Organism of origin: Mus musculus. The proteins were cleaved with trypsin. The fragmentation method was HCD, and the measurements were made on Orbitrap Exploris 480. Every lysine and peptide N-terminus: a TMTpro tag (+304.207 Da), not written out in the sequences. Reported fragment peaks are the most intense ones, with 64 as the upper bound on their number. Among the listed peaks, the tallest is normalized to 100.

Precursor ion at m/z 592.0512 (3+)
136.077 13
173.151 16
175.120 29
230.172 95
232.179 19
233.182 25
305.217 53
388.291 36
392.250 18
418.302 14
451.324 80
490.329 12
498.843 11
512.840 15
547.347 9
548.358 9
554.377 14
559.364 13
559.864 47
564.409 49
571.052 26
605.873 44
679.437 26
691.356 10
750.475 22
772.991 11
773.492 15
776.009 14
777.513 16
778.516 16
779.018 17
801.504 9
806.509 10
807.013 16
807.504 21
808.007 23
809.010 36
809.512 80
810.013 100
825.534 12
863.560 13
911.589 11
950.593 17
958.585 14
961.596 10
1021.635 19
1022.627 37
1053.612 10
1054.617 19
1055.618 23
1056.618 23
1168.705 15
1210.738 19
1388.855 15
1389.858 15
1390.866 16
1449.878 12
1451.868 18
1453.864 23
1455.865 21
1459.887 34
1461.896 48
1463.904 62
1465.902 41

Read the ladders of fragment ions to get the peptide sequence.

The neutral mass is 1773.132 Da for the 3+ precursor at m/z 592.0512.

y ladder (C-terminus first), start = water + proton (19.018):
y1 451.324: +432.306 = K(+304.21)
y2 564.409: +113.085 = L/I
y3 679.437: +115.028 = D
y4 750.475: +71.038 = A
y5 863.560: +113.085 = L/I
y6 950.593: +87.033 = S
Remainder from the last y ion to MH+: 823.55 = perhaps K(+304.21) + S, after taking off the terminal +304.21 (order unknown)

b ions: N-terminus first, starting mass one proton (1.007):
b1 392.250: +391.243 = S with the terminal +304.21
b3 911.589: +519.339 = perhaps K(+304.21) + S (order unknown)
b 1210.738: +299.149 = perhaps L/I + W (order unknown)
Step from the last b ion to MH+ less water: 545.39 = perhaps K(+304.21) + L/I (order unknown)

Between the cleavages of b 392.250 and y 950.593, by the precursor mass: 432.30 = K(+304.21)

Match = SKSLADIK, mass (calc.) = 1773.118 Da. Telling L from I takes more than these masses.

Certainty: firm
Fragment annotation: y1 = 451.324 | y2 = 564.409 | y3 = 679.437 | y4 = 750.475 | y5 = 863.560 | y6 = 950.593 | b1 = 392.250 | b3 = 911.589 | b4²⁺ = 512.840 | b5²⁺ = 548.358 | b6 = 1210.738 | b6²⁺ = 605.873 | intact tag = 305.217